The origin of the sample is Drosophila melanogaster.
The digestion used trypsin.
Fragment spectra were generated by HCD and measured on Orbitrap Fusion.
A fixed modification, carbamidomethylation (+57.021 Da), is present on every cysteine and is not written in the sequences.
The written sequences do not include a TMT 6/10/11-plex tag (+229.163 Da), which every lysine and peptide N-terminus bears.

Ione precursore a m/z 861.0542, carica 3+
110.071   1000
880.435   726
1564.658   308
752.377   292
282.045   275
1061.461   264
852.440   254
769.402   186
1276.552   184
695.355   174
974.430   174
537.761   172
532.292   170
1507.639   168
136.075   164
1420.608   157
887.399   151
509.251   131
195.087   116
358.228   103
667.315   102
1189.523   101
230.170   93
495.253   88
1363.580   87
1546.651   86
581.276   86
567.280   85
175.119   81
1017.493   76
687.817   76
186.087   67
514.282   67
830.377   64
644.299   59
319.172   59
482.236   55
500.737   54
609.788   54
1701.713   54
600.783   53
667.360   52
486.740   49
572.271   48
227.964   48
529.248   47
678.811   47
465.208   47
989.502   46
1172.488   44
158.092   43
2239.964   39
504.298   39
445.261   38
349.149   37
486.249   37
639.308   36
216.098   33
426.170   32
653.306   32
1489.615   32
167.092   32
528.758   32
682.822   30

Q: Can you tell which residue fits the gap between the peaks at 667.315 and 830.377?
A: The gap is 163.062, which matches tyrosine (Y), residue mass 163.063.

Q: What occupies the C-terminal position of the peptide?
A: Residue: arginine (R).

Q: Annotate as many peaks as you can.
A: 175.119 -> y1 +R, 319.172 -> y3 +GS, 482.236 -> y4 +Y, 667.315 -> y6 +GQ, 830.377 -> y7 +Y, 887.399 -> y8 +G, 974.430 -> y9 +S, 1061.461 -> y10 +S, 1189.523 -> y11 +Q, 1276.552 -> y12 +S, 1363.580 -> y13 +S, 1420.608 -> y14 +G, 1507.639 -> y15 +S, 1564.658 -> y16 +G, 1701.713 -> y17 +H, 358.228 -> b1 +Q, 445.261 -> b2 +S, 532.292 -> b3 +S, 695.355 -> b4 +Y, 752.377 -> b5 +G, 880.435 -> b6 +Q, 1017.493 -> b7 +H, 509.251 -> b7++, 537.761 -> b8++ +G, 581.276 -> b9++ +S, 609.788 -> b10++ +G, 653.306 -> b11++ +S, 158.092 -> y1-NH3, 465.208 -> y4-NH3, 1172.488 -> y11-NH3, 1489.615 -> y15-H2O, 1546.651 -> y16-H2O, 514.282 -> b3-H2O, 500.737 -> b7-NH3++, 528.758 -> b8-H2O++, 529.248 -> b8-NH3++, 572.271 -> b9-H2O++, 600.783 -> b10-H2O++, 644.299 -> b11-H2O++, 687.817 -> b12-H2O++, 504.298 -> a3, 667.360 -> a4, 852.440 -> a6, 989.502 -> a7, 167.092 -> HG-CO internal, 186.087 -> GQ internal, 195.087 -> HG internal, 216.098 -> SQ internal, 349.149 -> YGQ internal, 110.071 -> immonium H, 136.075 -> immonium Y, 230.170 -> cleaved tag

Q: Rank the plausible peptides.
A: QSSYGQHGSGSSQSSGYGQYGSR
How sure: very high, 99%

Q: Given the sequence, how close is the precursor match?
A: Calc. m/z 861.0549, error -0.8 ppm.